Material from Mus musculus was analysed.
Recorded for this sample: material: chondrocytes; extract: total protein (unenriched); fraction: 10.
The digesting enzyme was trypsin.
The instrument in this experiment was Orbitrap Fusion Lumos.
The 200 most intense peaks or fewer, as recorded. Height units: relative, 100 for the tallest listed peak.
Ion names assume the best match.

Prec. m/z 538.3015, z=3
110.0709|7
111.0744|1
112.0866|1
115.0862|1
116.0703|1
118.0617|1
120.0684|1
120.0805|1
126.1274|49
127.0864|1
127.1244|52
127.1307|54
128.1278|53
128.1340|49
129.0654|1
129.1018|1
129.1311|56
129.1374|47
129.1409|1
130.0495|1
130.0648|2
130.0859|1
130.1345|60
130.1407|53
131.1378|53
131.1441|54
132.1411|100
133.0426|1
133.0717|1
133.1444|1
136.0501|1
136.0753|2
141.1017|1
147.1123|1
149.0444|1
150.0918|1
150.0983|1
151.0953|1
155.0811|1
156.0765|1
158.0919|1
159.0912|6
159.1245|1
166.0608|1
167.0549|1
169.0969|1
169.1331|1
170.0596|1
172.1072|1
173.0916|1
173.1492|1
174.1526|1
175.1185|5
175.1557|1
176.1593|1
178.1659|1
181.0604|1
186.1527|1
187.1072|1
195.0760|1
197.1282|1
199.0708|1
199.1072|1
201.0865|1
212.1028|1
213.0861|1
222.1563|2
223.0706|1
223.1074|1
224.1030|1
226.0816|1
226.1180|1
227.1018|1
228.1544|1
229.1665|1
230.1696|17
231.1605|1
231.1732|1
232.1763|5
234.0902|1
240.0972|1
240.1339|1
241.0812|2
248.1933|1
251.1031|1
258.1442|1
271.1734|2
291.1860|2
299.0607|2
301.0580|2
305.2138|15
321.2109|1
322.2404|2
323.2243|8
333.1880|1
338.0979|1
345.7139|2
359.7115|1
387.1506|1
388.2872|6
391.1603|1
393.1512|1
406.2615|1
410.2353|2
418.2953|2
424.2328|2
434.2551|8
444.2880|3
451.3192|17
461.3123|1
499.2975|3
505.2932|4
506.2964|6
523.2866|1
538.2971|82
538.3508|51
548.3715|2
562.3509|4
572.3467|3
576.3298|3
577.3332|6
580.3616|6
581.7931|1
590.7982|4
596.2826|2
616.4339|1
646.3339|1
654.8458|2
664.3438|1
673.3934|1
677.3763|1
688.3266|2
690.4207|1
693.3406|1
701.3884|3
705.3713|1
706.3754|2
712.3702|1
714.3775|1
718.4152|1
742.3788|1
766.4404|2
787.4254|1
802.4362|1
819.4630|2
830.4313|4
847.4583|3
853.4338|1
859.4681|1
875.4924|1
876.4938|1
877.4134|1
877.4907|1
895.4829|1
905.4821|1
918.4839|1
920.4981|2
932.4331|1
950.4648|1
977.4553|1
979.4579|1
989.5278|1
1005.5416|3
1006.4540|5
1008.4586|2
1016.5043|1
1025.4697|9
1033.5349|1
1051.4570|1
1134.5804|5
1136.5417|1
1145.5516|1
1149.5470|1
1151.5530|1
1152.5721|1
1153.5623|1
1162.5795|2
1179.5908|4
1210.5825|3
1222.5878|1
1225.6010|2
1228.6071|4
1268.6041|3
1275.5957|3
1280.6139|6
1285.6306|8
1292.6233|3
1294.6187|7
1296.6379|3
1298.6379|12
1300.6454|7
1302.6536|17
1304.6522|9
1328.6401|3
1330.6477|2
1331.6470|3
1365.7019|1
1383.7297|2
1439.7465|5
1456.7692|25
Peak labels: y1 +K[+304.2071] at 451.3192; y2 +E at 580.3616; y3 +W at 766.4404; y4 +E at 895.4829; b1 +[+304.2071]-R at 461.3123; b1²⁺ at 231.1605; b3 +QE at 718.4152; b3²⁺ at 359.7115; b4 +E at 847.4583; b4²⁺ at 424.2328; b5 +W at 1033.5349; b6 +E at 1162.5795; b6²⁺ at 581.7931; y2-H2O at 562.3509; y6-H2O at 1134.5804; b2-NH3 at 572.3467; b3-NH3 at 701.3884; b4-NH3 at 830.4313; b5-NH3 at 1016.5043; b6-NH3 at 1145.5516; a3 at 690.4207; a4 at 819.4630; a5 at 1005.5416; immonium R-NH3 at 112.0866; immonium W at 159.0912; whole tag at 305.2138; tag reporter at 126.1274; tag reporter at 127.1244; tag reporter at 127.1307; tag reporter at 128.1278; tag reporter at 128.1340; tag reporter at 129.1311; tag reporter at 129.1374; tag reporter at 129.1409; tag reporter at 130.1345; tag reporter at 130.1407; tag reporter at 131.1378; tag reporter at 131.1441; tag reporter at 132.1411; tag reporter at 133.1444
Sequence: [+304.2071]-RQEEWEK[+304.2071], probability 0.98
Monoisotopic mass: 1611.8866 Da
Explained intensity: 62%
Cleavages seen: 5 of 6
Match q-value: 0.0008
Precursor neutral mass: 1611.883 Da
Residues whose order the peaks leave open: Q2-E3